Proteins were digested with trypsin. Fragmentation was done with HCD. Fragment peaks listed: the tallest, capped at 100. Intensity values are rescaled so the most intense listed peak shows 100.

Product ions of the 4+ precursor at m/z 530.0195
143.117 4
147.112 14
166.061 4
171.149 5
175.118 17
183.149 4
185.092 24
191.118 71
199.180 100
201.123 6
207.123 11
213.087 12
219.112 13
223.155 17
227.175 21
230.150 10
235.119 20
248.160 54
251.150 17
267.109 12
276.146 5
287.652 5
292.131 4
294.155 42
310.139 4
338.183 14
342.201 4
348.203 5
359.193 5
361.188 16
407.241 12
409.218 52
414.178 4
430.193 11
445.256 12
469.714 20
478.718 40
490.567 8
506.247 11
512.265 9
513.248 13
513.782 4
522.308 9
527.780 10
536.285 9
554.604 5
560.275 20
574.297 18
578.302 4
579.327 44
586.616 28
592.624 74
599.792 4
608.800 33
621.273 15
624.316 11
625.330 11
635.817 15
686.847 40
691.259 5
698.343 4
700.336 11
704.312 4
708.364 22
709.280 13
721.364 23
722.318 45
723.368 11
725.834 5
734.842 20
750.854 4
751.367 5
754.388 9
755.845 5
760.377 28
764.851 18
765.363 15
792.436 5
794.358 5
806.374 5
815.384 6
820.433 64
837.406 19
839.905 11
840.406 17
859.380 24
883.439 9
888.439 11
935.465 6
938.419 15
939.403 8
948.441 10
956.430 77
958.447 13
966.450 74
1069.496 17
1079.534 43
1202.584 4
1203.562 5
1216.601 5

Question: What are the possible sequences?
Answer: {"LLDPPLHEFVPHTDEETK": "confident, 99%"}

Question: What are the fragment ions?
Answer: y1 147.112; a2 199.180; b2 227.175; y2-H2O 230.150; y2 248.160; int. DPP 310.139; b3 342.201; int. PLH 348.203; y3-H2O 359.193; int. HEF 414.178; y7 2+ 430.193; int. PPLH 445.256; y8-H2O 2+ 469.714; y8 2+ 478.718; y4 506.247; int. HEFV 513.248; y14 3+ 560.275; int. PPLHE 574.297; y15 3+ 592.624; y5 621.273; int. PLHEF 624.316; y6-H2O 704.312; int. PHTDEE 709.280; int. PPLHEF 721.364; y6 722.318; y12-H2O 2+ 725.834; y12 2+ 734.842; y14 2+ 839.905; y14 2+ 13C 840.406; y7 859.380; y15 2+ 888.439; b16 2+ 935.465; y8-H2O 938.419; y8-NH3 939.403; y8 956.430

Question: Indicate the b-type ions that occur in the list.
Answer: b2, b3 and b16.

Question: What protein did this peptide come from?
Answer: Pyruvate, phosphate dikinase (AZI85_04020, A0A150WL83, Bdellovibrio bacteriovorus), residues 646 to 663 (shared; other genes: 3).

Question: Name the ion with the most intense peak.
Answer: For m/z 199.180, the assignment is a2: the first 2 residues (LL), charge 1+, minus CO.

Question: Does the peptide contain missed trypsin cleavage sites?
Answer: No missed sites.